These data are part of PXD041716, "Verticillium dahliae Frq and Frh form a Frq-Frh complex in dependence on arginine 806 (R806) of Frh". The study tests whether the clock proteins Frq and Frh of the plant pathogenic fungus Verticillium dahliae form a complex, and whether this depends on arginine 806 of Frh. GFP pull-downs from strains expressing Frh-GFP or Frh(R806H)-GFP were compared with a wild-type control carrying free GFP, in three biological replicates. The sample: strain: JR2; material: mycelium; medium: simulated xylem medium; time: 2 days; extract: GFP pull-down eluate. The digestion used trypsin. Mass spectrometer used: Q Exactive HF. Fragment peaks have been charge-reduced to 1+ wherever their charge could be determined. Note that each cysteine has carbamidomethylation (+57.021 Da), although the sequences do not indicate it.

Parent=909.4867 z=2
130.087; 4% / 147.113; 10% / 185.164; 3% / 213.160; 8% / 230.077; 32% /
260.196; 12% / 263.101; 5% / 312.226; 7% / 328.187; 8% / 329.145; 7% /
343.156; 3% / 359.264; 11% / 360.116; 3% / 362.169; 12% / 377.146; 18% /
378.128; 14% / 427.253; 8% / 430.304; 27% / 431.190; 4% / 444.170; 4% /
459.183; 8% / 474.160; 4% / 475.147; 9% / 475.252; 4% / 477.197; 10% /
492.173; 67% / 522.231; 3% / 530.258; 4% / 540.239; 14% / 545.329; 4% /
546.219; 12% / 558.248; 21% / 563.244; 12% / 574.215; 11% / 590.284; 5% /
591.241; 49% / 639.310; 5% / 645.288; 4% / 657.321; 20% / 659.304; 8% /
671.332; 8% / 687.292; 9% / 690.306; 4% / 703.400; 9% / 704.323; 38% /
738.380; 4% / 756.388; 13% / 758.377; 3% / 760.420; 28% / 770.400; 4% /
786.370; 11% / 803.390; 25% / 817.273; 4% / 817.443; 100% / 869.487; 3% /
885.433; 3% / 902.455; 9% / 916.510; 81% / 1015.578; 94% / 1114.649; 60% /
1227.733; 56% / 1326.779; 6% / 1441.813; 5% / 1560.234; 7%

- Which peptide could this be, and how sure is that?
  #1 NDFDVLVVVGGGTDAVIK | 0.99

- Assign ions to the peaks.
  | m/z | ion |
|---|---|
| 147.113 | y1 |
| 260.196 | y2 |
| 359.264 | y3 |
| 430.304 | y4 |
| 545.329 | y5 |
| 703.400 | y7 |
| 760.420 | y8 |
| 817.443 | y9 |
| 916.510 | y10 |
| 1015.578 | y11 |
| 1114.649 | y12 |
| 1227.733 | y13 |
| 1441.813 | y15 |
| 230.077 | b2 |
| 377.146 | b3 |
| 492.173 | b4 |
| 591.241 | b5 |
| 704.323 | b6 |
| 803.390 | b7 |
| 902.455 | b8 |
| 130.087 | y1-NH3 |
| 360.116 | b3-NH3 |
| 474.160 | b4-H2O |
| 475.147 | b4-NH3 |
| 574.215 | b5-NH3 |
| 687.292 | b6-NH3 |
| 786.370 | b7-NH3 |
| 885.433 | b8-NH3 |
| 563.244 | a5 |
| 185.164 | int(VL-CO) |
| 213.160 | int(VL) |
| 263.101 | int(DF) |
| 312.226 | int(VLV) |
| 328.187 | int(DVL) |
| 362.169 | int(FDV) |
| 378.128 | int(DFD) |
| 427.253 | int(DVLV) |
| 475.252 | int(FDVL) |
| 477.197 | int(DFDV) |

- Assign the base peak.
  At m/z 817.443: y9, corresponding to the last 9 residues (GGGTDAVIK), charge 1+.

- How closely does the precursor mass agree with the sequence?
  theoretical_mz=909.4858; error=+1.0 ppm.

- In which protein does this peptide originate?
  DJ-1/PfpI domain-containing protein (BJF96_g2356, A0AA45APF2), residues 82 to 99 (other genes whose proteins hold it: 1).